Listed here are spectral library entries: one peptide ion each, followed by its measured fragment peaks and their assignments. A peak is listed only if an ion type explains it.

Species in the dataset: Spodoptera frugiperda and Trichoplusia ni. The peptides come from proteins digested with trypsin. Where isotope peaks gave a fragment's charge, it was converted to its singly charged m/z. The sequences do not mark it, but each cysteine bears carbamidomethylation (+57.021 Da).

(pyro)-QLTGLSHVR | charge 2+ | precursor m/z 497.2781
110.072 [49] [Imm-H]
112.087 [9] [Imm-R-NH3]
143.118 [14] [int. GL-CO]
158.092 [13] [y1-NH3]
159.077 [11] [int. TG]
171.113 [7] [int. GL]
175.119 [100] [y1]
197.129 [27] [a2]
207.113 [9] [b2-H2O]
225.098 [30] [int. SH]
225.123 [10] [b2]
237.135 [8] [int. HV]
249.643 [14] [y4(2+)]
257.161 [7] [y2-NH3]
258.144 [7] [int. GLS]
274.187 [23] [y2]
308.160 [27] [b3-H2O]
324.167 [11] [int. SHV]
326.170 [16] [b3]
365.182 [29] [b4-H2O]
383.192 [18] [b4]
411.246 [29] [y3]
480.264 [9] [y4-H2O]
481.253 [14] [y4-NH3]
611.363 [36] [y5]
668.384 [83] [y6]
751.418 [11] [y7-H2O]
769.431 [69] [y7]
Match probability: 0.99

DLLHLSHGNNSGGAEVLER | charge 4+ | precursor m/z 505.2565
110.072 [62] [Imm-H]
175.119 [90] [y1]
201.123 [45] [a2]
229.118 [31] [b2]
304.161 [48] [y2]
417.246 [100] [y3]
451.267 [18] [a4]
479.262 [15] [b4]
516.315 [70] [y4]
627.346 [27] [y5-H2O]
643.299 [11] [b13-NH3(2+)]
645.358 [27] [y5]
987.503 [16] [b9]
1101.545 [34] [b10]
1170.564 [34] [b11-H2O]
1188.576 [14] [b11]
1227.584 [27] [b12-H2O]
1245.596 [21] [b12]
1274.625 [11] [a13]
1302.617 [64] [b13]
1373.661 [12] [b14]
Match probability: 0.99

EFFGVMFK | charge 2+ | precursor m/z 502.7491
120.081 [100] [Imm-F]
129.102 [16] [y1-H2O]
130.086 [9] [y1-NH3]
147.113 [19] [y1]
157.097 [1] [int. GV]
177.102 [2] [int. FG-CO]
205.097 [5] [int. FG]
249.123 [23] [a2]
259.108 [4] [b2-H2O]
276.171 [5] [y2-H2O]
288.137 [8] [int. GVM]
294.181 [27] [y2]
304.165 [11] [int. FGV]
352.165 [1] [int. FFG]
406.173 [7] [b3-H2O]
407.212 [2] [y3-H2O]
425.222 [17] [y3]
435.204 [3] [int. FGVM]
463.197 [4] [b4-H2O]
524.290 [4] [y4]
581.312 [20] [y5]
728.379 [9] [y6]
Match probability: 0.99